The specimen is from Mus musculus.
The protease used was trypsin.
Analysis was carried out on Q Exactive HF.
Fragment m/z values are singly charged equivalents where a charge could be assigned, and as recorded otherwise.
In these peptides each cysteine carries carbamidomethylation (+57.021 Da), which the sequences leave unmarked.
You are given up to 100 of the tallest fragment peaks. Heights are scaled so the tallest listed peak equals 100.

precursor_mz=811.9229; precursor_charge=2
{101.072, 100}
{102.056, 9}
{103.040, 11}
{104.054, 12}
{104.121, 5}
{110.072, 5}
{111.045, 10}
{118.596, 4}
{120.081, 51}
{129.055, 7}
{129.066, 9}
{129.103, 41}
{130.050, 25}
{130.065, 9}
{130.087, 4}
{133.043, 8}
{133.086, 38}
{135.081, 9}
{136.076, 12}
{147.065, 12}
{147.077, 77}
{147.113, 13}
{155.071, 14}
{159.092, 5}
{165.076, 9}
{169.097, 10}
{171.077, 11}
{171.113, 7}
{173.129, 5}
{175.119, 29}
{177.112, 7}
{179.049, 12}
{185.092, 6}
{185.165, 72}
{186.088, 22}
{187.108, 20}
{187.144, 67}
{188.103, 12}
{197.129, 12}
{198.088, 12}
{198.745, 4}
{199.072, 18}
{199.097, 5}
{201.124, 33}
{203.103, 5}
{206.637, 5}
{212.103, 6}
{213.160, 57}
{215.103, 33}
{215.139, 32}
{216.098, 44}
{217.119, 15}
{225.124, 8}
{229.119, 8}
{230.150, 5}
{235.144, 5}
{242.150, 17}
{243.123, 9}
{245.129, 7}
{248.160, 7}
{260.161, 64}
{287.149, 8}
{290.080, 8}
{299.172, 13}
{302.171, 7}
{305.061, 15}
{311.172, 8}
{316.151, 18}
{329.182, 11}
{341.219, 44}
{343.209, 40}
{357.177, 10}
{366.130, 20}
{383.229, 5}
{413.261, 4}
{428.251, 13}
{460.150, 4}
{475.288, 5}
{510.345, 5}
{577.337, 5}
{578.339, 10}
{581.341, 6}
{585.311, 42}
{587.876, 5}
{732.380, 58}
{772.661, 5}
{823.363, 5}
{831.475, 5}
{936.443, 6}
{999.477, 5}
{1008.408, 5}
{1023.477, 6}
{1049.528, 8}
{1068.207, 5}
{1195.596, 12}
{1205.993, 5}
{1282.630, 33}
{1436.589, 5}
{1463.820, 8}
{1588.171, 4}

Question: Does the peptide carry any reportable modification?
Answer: No modification to report.

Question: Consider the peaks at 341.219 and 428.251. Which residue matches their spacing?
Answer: Peak-to-peak difference 87.032; matches serine (S), residue mass 87.032.

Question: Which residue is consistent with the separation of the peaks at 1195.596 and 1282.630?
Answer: For a gap of 87.034, the match is serine (S), with residue mass 87.032.

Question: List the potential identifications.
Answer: VLQSPVSSEDHAILQ (near certain, 99%)

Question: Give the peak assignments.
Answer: 147.077 -> y1, 260.161 -> y2, 581.341 -> y5, 999.477 -> y9, 1195.596 -> y11, 1282.630 -> y12, 213.160 -> b2, 341.219 -> b3, 428.251 -> b4, 129.066 -> y1-18, 130.050 -> y1-17, 242.150 -> y2-18, 185.165 -> a2, 311.172 -> internal LQS-18, 329.182 -> internal LQS, 101.072 -> imm Q, 102.056 -> imm E, 110.072 -> imm H

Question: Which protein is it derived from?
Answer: Diacylglycerol kinase iota (Dgki, D3YWQ0), residues 903 to 917.

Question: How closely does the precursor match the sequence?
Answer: The mass error is +0.1 ppm, as the calculated m/z is 811.9229.

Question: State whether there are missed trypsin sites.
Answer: None were missed.